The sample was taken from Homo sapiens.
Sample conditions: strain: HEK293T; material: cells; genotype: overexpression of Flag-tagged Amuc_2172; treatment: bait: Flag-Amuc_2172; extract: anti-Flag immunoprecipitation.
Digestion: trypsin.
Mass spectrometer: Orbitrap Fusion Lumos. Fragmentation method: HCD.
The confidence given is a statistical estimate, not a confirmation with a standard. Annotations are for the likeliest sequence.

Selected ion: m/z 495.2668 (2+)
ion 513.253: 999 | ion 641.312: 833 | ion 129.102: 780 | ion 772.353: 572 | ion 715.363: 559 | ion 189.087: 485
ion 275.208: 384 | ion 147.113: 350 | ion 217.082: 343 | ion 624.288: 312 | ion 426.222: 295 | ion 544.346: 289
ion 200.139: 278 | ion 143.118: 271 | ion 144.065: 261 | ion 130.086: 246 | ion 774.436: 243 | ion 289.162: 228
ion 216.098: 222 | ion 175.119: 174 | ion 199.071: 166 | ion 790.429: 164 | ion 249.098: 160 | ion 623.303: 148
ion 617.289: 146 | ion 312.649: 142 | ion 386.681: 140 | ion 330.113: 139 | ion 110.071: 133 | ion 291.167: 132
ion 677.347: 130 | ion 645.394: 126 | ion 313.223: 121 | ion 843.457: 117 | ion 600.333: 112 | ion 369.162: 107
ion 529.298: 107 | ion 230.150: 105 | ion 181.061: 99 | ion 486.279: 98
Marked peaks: 147.113 y(1) | 275.208 y(2) | 544.346 y(5) | 645.394 y(6) | 774.436 y(7) | 216.098 b(2) | 129.102 y(1)-H2O | 130.086 y(1)-NH3 | 199.071 b(2)-NH3
Shortlist:
- SQETPATKK, 99%
Chemical formula: C41H72N12O16
Calculated mass: 988.5189 Da
Explained intensity: 26%
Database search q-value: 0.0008
From protein: U1 small nuclear ribonucleoprotein A (SNRPA, P09012)
Protein's organism: Homo sapiens
Order not fixed by the main ion series: S1-Q2, P5-T7